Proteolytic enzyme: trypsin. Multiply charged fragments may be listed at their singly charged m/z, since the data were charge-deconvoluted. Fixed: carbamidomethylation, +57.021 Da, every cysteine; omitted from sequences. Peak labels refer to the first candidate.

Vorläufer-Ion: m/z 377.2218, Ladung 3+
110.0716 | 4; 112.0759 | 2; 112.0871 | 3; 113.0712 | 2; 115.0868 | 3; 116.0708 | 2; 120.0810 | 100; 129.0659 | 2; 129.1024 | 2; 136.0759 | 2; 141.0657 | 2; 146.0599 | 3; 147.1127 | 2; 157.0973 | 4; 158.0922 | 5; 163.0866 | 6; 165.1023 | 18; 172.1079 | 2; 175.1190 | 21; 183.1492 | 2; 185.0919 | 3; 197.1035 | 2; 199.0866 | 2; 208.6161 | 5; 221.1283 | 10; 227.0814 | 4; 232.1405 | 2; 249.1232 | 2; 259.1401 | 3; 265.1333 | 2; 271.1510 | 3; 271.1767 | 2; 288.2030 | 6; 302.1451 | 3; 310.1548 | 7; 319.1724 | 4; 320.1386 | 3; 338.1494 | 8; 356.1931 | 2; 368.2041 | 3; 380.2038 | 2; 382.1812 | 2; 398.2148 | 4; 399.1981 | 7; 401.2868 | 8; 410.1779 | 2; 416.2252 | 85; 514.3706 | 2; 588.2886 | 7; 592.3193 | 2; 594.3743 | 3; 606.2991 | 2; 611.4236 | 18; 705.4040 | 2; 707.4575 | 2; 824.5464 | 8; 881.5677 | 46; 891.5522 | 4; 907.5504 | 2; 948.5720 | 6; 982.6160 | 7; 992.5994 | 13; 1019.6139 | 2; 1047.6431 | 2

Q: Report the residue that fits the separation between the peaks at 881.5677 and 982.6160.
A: The spacing of 101.0483 matches threonine (T), whose residue mass is 101.0477.

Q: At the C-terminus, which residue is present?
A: R (arginine).

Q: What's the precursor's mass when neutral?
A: 1128.644 Da, calculated as (m/z − 1.00728) × 3.

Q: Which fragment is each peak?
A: immonium R-17 = 112.09, y1-17 = 158.09, y1 = 175.12, b2-64 = 185.09, GGR internal = 271.15, y2-17 = 271.18, y2 = 288.20, GGRP internal = 368.20, y3 = 401.29, y4 = 514.37, y5 = 611.42, y7 = 824.55, y8 = 881.57, y9 = 982.62

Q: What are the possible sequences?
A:
  M(+15.99)TGGRPILIR	0.99

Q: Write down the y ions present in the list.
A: y1, y2, y3, y4, y5, y7, y8 and y9.

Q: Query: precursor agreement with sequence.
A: Calc. m/z 377.2219, error -0.2 ppm.